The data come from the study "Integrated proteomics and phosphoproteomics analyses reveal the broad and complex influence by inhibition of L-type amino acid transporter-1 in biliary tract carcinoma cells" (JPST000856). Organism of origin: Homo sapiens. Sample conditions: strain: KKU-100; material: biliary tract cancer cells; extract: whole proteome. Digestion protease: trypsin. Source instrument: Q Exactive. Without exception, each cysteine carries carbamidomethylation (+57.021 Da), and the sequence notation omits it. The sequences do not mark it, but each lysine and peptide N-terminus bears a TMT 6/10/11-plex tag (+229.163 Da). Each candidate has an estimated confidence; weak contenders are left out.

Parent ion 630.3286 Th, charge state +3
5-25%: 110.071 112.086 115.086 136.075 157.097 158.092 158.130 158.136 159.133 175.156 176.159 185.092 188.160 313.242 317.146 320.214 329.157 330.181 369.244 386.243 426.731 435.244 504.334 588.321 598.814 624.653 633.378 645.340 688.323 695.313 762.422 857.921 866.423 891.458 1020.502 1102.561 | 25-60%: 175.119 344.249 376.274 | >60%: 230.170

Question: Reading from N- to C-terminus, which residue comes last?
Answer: Lysine, i.e. K.

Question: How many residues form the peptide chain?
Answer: The peptide has 11 residues.

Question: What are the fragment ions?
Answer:
  376.274 y1 +K
  504.334 y2 +Q
  633.378 y3 +E
  762.422 y4 +E
  891.458 y5 +E
  1020.502 y6 +E
  320.214 b3 2+ +RPR
  435.244 b5 2+ +DD
  695.313 y9-NH3 2+
  426.731 b5-NH3 2+
  624.653 parent-NH3 3+
  112.086 R-NH3 immonium
  230.170 whole tag

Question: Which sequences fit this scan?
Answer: RPRDDEEEEQK
P(correct): 0.99

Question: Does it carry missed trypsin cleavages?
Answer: Yes; the enzyme missed 1, after R3.

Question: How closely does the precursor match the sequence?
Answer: That is an error of -2.8 ppm, since the calculated m/z is 630.3303.